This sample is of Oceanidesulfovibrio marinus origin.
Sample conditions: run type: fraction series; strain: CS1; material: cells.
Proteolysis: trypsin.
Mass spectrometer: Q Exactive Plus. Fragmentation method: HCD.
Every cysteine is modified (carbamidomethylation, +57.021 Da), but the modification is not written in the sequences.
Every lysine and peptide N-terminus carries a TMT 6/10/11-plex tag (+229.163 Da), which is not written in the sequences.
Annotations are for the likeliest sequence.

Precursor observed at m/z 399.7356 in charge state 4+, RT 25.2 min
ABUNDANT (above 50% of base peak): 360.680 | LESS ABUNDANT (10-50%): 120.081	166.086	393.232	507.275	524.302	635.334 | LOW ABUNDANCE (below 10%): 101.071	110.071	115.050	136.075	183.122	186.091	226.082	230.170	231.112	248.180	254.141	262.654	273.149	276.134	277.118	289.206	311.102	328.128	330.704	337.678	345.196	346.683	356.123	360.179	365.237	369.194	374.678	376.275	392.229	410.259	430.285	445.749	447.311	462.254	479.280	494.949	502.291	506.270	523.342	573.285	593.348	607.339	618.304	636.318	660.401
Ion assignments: 376.275 -> y1, 523.342 -> y2, 660.401 -> y3, 330.704 -> y3^2, 445.749 -> y5^2, 502.291 -> y6^2, 430.285 -> b2, 593.348 -> b3, 110.071 -> Imm-H, 120.081 -> Imm-F, 136.075 -> Imm-Y, 230.170 -> tag ion
Peptide call: ISYLTEHFK
Chance of being right: 0.99
Runners-up: -
Mods: only the fixed ones; Monoisotopic mass: 1594.9125 Da; Mass error: +0.5 ppm; Explained intensity: 20%; Cleavages seen: 6 of 8; Protein match: Small ribosomal subunit protein uS15 (rpsO, A0A6P1ZGZ9); Position in protein: 36-44